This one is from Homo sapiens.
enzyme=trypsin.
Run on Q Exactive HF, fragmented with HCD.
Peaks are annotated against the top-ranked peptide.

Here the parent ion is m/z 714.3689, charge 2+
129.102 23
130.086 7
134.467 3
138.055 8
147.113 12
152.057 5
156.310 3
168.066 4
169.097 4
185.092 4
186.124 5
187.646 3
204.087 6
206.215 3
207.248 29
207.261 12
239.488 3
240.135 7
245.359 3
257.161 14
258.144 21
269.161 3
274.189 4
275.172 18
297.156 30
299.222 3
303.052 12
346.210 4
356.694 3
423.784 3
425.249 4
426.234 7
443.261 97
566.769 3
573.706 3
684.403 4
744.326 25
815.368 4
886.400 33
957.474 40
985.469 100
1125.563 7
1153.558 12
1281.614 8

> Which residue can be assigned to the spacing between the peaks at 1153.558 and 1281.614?
Taking the difference yields 128.056, in agreement with glutamine (Q), residue mass 128.059.

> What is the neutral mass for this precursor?
1426.723 Da; that is (m/z − 1.00728) times 2.

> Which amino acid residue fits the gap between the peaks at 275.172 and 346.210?
Here the gap is 71.038, a match for alanine (A) with its residue mass of 71.037.

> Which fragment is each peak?
| m/z | ion |
|---|---|
| 129.102 | y1-18 |
| 130.086 | y1-17 |
| 147.113 | y1 |
| 169.097 | internal PA |
| 257.161 | y2-18 |
| 258.144 | y2-17 |
| 275.172 | y2 |
| 297.156 | internal PAQ |
| 346.210 | y3 |
| 425.249 | y4-18 |
| 426.234 | y4-17 |
| 443.261 | y4 |
| 684.403 | y7 |
| 744.326 | b8 |
| 815.368 | b9 |
| 886.400 | b10 |
| 957.474 | a11 |
| 985.469 | b11 |
| 1125.563 | a13 |
| 1153.558 | b13 |
| 1281.614 | b14 |

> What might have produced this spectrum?
TGGRGAEDAAVPAQK - 99%

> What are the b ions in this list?
b8, b9, b10, b11, b13 and b14.